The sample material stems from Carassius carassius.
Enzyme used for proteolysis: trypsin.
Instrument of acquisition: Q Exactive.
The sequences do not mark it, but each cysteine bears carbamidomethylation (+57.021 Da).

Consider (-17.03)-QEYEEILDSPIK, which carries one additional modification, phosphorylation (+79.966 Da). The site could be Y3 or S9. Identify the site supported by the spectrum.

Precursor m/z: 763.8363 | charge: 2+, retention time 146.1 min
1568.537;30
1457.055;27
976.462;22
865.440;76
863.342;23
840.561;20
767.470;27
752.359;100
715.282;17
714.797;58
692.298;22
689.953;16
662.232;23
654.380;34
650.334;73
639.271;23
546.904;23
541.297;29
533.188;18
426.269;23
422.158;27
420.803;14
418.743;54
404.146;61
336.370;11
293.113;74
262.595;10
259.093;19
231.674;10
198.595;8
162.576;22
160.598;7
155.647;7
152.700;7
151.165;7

The location is S9: (-17.03)-QEYEEILDS(+79.97)PIK. The fragment evidence, b(3) at 404.146, y(6) at 752.359 and y(7) at 865.440, agrees with S9 but not with Y3.

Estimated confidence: firm
Peak annotations: 259.09 (internal EE); 293.11 (internal EY); 404.15 (b(3)); 422.16 (internal EYE); 426.27 (y(4)-H3PO4); 533.19 (b(4)); 541.30 (y(5)-H3PO4); 639.27 (y(5)); 654.38 (y(6)-H3PO4); 662.23 (b(5)); 752.36 (y(6)); 767.47 (y(7)-H3PO4); 865.44 (y(7))